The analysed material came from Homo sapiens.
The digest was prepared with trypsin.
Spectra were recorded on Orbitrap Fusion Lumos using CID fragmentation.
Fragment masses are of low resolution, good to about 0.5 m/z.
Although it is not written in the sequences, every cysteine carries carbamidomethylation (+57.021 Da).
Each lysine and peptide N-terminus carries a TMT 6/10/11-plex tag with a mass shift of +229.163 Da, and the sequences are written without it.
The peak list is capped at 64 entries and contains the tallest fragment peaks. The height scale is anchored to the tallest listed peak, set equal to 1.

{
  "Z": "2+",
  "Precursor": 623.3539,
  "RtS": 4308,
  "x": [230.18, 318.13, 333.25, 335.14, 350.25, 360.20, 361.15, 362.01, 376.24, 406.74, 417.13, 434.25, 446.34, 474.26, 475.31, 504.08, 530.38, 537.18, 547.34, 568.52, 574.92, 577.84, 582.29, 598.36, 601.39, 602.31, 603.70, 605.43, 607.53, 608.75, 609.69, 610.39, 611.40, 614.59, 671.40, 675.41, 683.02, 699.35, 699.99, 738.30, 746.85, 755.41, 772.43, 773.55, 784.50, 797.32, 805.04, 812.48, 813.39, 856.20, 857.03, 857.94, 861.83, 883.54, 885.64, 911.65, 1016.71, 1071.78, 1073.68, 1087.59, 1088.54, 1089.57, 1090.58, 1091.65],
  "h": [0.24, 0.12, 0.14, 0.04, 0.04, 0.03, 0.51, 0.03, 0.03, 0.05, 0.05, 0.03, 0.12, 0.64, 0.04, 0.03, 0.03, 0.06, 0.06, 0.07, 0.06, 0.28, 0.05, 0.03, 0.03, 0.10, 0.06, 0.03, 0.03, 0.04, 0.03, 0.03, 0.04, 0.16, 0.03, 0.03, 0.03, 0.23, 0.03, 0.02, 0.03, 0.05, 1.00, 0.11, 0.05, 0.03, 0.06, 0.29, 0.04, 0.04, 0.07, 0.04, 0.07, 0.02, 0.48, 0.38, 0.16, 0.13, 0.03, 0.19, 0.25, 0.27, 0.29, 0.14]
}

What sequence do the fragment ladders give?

Precursor record: m/z 623.3539 | charge 2+ | neutral mass 1244.693 Da.

y series from the C-terminal end, starting value H2O + H+ (19.018):
y2 335.14: +316.12 = a gap (could be C(+57.02) + R, in either order)
y3 434.25: +99.11 = V
y4 547.34: +113.09 = L/I
y5 675.41: +128.07 = Q
y6 772.43: +97.02 = P
y7 885.64: +113.21 = L/I
Between the last y ion and the whole peptide (MH+): 360.06 = M with the terminal +229.16

b ladder, read from the N-terminal end, beginning with a proton (1.007):
b1 361.15: +360.14 = M with the terminal +229.16
b2 474.26: +113.11 = L/I
b4 699.35: +225.09 = a gap (could be P + Q, in either order)
b5 812.48: +113.13 = L/I
b6 911.65: +99.17 = V
b7 1071.78: +160.13 = C(+57.02)
The whole peptide (MH+ - H2O) lies 155.91 above the last b ion, matching R

The spectrum is assigned to MLPQLVCR, calculated mass 1244.694 Da. Telling L from I takes more than these masses.

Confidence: confident
Labelled peaks: y2+ = 335.14; y3+ = 434.25; y4+ = 547.34; y5+ = 675.41; y6+ = 772.43; y7+ = 885.64; b1+ = 361.15; b2+ = 474.26; b4+ = 699.35; b5+ = 812.48; b6+ = 911.65; b7+ = 1071.78; y2-NH3+ = 318.13; y3-NH3+ = 417.13; y6-NH3+ = 755.41; a1+ = 333.25; a2+ = 446.34; a4+ = 671.40; a5+ = 784.50; a6+ = 883.54; parent-H2O++ = 614.59; b1+ isotope = 362.01; b2+ isotope = 475.31; y6+ isotope = 773.55; b5+ isotope = 813.39